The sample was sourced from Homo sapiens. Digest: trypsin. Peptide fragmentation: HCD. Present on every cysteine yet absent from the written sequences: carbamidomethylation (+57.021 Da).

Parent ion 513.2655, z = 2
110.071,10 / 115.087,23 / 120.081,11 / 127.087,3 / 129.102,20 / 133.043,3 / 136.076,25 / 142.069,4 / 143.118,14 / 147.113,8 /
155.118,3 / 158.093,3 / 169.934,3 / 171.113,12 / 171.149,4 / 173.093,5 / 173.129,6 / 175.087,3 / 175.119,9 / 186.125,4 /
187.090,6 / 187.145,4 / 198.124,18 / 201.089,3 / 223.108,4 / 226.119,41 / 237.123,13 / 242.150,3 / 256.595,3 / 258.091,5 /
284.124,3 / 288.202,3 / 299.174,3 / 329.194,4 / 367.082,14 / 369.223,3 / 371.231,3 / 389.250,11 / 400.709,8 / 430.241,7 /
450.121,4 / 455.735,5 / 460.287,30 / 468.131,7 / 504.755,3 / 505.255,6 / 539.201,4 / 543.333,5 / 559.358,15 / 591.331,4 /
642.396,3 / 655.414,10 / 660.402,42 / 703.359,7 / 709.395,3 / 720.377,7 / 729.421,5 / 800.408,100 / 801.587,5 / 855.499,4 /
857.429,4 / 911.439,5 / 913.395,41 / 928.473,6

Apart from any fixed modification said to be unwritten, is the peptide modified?
No, none to report.

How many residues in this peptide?
The peptide has 9 residues.

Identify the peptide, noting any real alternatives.
PQPCLTGPR (confidence 0.99)

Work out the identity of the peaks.
133.043 Imm-C(cam) | 158.093 y1-NH3 | 175.119 y1 | 198.124 a2 | 226.119 b2 | 329.194 y3 | 400.709 y7++ | 430.241 y4 | 455.735 y8-H2O++ | 504.755 prec-NH3++ | 703.359 y6 | 800.408 y7 | 911.439 y8-NH3 | 928.473 y8

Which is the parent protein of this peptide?
Ficolin-2 (FCN2, Q15485), residues 95 to 103.

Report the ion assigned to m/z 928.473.
The signal at m/z 928.473 is annotated y8: the last 8 residues (QPCLTGPR), charge 1+.